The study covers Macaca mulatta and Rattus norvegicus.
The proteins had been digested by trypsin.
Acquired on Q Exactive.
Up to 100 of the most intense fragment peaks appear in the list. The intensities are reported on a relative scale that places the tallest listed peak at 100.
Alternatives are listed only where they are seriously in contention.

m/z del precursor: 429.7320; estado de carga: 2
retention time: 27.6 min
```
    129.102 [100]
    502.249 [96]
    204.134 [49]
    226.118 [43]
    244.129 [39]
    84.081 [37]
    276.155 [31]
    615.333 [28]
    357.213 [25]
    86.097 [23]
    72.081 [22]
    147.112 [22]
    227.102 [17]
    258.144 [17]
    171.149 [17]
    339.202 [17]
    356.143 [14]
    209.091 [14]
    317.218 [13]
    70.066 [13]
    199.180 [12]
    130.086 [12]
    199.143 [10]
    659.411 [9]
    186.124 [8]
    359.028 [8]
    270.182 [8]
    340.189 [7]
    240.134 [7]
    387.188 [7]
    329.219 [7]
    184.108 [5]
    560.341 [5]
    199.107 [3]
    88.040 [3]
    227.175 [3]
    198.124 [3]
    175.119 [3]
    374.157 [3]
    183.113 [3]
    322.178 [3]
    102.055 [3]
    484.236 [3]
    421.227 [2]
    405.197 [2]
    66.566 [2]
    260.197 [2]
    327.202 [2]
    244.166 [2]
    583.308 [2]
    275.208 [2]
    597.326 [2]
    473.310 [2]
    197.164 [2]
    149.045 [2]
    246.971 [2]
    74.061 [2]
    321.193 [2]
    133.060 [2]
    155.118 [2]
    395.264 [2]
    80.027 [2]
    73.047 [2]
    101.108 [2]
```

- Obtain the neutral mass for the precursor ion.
  857.449 Da, found by subtracting 1.00728 from the m/z and multiplying the difference by 2.

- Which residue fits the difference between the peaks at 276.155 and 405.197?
  The two peaks differ by 129.042; this matches glutamate (E), residue mass 129.043.

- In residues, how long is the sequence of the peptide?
  7 residues long.

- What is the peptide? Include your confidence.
  DKIPEEK
Confidence: 99%
Close rivals: none

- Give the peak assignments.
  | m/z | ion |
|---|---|
| 147.112 | y1 |
| 276.155 | y2 |
| 405.197 | y3 |
| 502.249 | y4 |
| 615.333 | y5 |
| 244.129 | b2 |
| 357.213 | b3 |
| 583.308 | b5 |
| 129.102 | y1-H2O |
| 130.086 | y1-NH3 |
| 258.144 | y2-H2O |
| 387.188 | y3-H2O |
| 484.236 | y4-H2O |
| 597.326 | y5-H2O |
| 226.118 | b2-H2O |
| 227.102 | b2-NH3 |
| 339.202 | b3-H2O |
| 340.189 | b3-NH3 |
| 88.040 | a1 |
| 329.219 | a3 |
| 356.143 | int(PEE) |
| 70.066 | immonium P |
| 84.081 | immonium K-NH3 |
| 86.097 | immonium L/I |
| 101.108 | immonium K |
| 102.055 | immonium E |

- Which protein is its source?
  Microtubule associated protein 1A (MAP1A, F6VXP6, Macaca mulatta), residues 1634 to 1640.

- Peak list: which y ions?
  y1, y2, y3, y4 and y5.

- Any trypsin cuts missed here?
  1; cleavage was missed after K2.